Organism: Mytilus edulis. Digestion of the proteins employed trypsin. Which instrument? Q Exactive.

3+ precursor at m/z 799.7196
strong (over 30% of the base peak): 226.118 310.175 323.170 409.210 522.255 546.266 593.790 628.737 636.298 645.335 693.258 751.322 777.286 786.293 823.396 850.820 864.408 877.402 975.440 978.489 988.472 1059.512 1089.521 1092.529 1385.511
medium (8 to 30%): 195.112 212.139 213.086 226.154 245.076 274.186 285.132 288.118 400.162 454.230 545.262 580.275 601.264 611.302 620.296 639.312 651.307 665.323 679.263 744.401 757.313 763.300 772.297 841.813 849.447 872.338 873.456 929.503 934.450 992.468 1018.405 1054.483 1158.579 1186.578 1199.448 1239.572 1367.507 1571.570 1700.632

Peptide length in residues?
It contains 21 residues.

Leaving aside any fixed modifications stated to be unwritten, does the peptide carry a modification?
Yes, modified as follows: oxidation on M11.

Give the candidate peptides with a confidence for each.
SAELTHPIENM[+15.9949]VADEVVHFDK (99%)

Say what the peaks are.
y3: 409.210
y4: 546.266
y5: 645.335
y5++: 323.170
y6: 744.401
y7: 873.456
y8: 988.472
y9: 1059.512
y10: 1158.579
b3: 288.118
b6: 639.312
b8: 849.447
b9: 978.489
b10: 1092.529
b11: 1239.572
b11++: 620.296
internal HFD: 400.162
internal PIEN: 454.230
internal PIENM[+15.9949]: 601.264

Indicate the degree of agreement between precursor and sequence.
Theory gives m/z 799.7179; the error is then +2.1 ppm.

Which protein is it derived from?
Heavy metal-binding protein HIP (MEDL_16666, A0A8S3R300), residues 106 to 126.

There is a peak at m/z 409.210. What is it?
m/z 409.210 is y3: the last 3 residues (FDK), charge 1+.